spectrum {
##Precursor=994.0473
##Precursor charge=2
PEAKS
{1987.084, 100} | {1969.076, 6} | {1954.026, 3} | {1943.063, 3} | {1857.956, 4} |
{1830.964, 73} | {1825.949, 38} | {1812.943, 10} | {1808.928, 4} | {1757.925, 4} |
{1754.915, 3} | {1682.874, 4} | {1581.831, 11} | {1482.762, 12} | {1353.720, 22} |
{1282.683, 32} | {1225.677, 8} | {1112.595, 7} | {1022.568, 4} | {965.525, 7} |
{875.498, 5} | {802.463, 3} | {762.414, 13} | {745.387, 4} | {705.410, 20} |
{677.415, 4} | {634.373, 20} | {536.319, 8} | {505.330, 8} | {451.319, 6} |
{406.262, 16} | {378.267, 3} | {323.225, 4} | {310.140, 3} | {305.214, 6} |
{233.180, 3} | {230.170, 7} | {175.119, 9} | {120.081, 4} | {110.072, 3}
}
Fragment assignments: {"175.119": "y1", "536.319": "y4", "762.414": "y6", "875.498": "y7", "1022.568": "y8", "1282.683": "y10", "1353.720": "y11", "1482.762": "y12", "1581.831": "y13", "406.262": "b1", "505.330": "b2", "634.373": "b3", "705.410": "b4", "802.463": "b5", "965.525": "b6", "1112.595": "b7", "1225.677": "b8", "745.387": "y6-NH3", "378.267": "a1", "677.415": "a4", "1987.084": "precursor", "120.081": "F immonium", "305.214": "whole tag"}
Suggested sequence: [TMTpro]-TVEAPYFLPETIFR (confidence 99%)
Mods: a TMTpro tag on the N-terminus | Precursor mass error: +0.7 ppm | Bond coverage: 10 of 13 | Protein: Protein EFR3 homolog A (EFR3A, A0A9F5MX34) | Protein's organism: Python bivittatus | Stretches of unproven order: P9-E10, T11-F13

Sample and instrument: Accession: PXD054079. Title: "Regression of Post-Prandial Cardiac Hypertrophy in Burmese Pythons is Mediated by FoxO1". The sample was prepared from Python bivittatus. Sample conditions: material: heart ventricle tissue; mixed: pooled feeding timepoints (TMT multiplex). Peptides were generated by digestion with trypsin. Acquisition instrument: Q Exactive HF-X. The peak lists were processed by MaxQuant, which moves fragments of known charge to their 1+ m/z.